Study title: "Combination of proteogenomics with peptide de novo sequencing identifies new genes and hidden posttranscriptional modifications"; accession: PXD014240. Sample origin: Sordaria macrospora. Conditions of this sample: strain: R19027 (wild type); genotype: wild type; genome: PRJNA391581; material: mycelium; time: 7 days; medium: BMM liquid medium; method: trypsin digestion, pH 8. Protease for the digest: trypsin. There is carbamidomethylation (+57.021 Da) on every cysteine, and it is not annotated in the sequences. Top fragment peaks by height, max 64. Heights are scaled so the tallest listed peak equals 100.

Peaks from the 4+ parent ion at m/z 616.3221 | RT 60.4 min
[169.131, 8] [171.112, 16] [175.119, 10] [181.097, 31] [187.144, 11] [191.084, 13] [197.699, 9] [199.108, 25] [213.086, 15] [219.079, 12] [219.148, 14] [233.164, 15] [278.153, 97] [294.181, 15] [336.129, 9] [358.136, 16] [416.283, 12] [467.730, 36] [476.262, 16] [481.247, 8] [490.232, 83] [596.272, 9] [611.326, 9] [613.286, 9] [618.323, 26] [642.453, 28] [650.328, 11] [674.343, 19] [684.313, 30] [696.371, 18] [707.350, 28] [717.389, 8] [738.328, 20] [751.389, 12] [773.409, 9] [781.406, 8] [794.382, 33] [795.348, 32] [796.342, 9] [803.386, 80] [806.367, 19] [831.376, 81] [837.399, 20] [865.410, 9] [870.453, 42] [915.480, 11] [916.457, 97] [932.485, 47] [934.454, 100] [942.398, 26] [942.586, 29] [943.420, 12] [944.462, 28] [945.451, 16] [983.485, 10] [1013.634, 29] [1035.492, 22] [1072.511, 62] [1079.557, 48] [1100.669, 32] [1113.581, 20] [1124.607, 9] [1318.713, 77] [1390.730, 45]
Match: [+26.0157]-HGDKGYFIQPTIFTNVKPDMK - 75%; else another sequence or form - 25%
Assignments: {"278.153": "y2", "490.232": "y4", "831.376": "b7", "803.386": "a7", "1072.511": "b9", "1079.557": "y9", "932.485": "y8", "1390.730": "y12", "684.313": "b6", "944.462": "b8", "618.323": "y5", "751.389": "y13-NH3^2", "336.129": "b3", "717.389": "y6", "481.247": "internal GYFI"}